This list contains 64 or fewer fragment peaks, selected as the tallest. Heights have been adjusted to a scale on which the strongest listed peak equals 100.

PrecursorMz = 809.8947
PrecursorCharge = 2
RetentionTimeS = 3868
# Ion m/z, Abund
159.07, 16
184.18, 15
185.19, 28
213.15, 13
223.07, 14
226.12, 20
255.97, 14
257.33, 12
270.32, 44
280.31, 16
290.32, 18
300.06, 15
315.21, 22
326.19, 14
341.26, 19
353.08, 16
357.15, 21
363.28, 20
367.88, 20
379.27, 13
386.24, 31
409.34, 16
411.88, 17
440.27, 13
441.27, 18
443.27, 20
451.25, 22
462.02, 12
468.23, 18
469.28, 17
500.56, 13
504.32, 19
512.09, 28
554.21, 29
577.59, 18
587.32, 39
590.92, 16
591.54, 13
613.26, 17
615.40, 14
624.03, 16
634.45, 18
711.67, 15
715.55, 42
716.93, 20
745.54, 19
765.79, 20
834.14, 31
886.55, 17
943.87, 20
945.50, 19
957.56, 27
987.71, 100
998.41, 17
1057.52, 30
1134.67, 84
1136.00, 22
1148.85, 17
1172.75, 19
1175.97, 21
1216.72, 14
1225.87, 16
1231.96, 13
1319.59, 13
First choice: GDVNVFTGNPSLQDR (strong)
Molecular formula: C68H107N21O25 | Precursor neutral mass: 1617.775 Da | Order taken from the database: G1-N4, T7-N9, P10-Q13, D14-R15
Ion assignments: y2 (290.32) | b4 (386.24) | b5-NH3 (468.23) | b6-NH3 (615.40) | y6 (715.55) | y8 or b9-H2O (886.55) | y9 (987.71) | y10 (1134.67) | y11-NH3 (1216.72)

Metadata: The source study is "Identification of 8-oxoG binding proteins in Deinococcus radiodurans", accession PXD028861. Derived from Deinococcus radiodurans R1 = ATCC 13939 = DSM 20539. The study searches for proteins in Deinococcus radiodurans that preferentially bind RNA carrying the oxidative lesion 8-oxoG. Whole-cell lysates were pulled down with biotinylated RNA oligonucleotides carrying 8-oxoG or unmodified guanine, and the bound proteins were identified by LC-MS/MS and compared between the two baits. The sample: strain: R1 (ATCC 13939); material: whole-cell lysate; genotype: wild type; treatment: 8-oxoG-modified RNA bait; medium: TGY; time: harvested at OD600 0.8; extract: RNA affinity pull-down eluate. Protease for the digest: trypsin. Note that fragmentation was by HCD. Fragment m/z values are accurate only to about 0.5.